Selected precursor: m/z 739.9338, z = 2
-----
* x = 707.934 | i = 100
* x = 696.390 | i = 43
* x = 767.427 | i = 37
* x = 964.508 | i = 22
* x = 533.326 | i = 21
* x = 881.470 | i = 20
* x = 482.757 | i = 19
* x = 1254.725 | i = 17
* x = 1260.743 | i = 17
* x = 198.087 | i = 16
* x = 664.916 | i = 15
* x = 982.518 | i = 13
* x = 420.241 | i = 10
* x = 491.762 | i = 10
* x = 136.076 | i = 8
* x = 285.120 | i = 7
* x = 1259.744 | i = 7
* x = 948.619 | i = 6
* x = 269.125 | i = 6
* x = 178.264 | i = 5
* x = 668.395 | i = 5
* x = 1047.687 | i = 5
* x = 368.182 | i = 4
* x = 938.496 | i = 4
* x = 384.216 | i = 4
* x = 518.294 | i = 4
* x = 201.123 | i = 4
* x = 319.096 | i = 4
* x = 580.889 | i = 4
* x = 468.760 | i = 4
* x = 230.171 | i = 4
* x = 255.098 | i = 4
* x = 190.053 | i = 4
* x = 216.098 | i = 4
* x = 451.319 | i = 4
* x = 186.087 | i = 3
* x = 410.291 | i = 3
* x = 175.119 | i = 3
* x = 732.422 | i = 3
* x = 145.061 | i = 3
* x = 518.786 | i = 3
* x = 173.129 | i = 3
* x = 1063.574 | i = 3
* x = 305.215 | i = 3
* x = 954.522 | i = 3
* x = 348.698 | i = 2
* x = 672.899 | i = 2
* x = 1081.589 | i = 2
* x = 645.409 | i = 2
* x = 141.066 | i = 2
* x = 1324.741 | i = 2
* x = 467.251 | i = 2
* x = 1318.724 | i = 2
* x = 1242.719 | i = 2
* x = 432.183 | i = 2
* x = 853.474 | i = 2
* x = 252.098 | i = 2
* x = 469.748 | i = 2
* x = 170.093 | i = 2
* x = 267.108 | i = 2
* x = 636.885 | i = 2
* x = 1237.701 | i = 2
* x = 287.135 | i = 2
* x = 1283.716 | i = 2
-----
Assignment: (ac)-M(ox)ELVEVLK(tmtpro)R
How sure: fairly high
Competing matches: -
Modified residues: acetylation on the N-terminus, oxidation on M1 and a TMTpro tag on K8
Matched intensity: 28%
Bond coverage: 6 of 8
Source protein: NADH dehydrogenase [ubiquinone] 1 alpha subcomplex subunit 12 (Ndufa12, Q7TMF3)
Location: 1-9
Residues the ladder does not order: V6-K8
Ion assignments: 175.12 y1, 190.05 b1, 255.10 b2-64, 305.22 intact tag, 319.10 b2, 368.18 b3-64, 410.29 y4^2+, 432.18 b3, 467.25 b4-64, 580.89 y7^2+, 645.41 y8^2+, 707.93 precursor-64^2+, 948.62 y5, 1047.69 y6

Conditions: Organism of origin: Mus musculus. Recorded for this sample: material: heart. Proteolytic enzyme: trypsin. Setup: Orbitrap Fusion Lumos, HCD.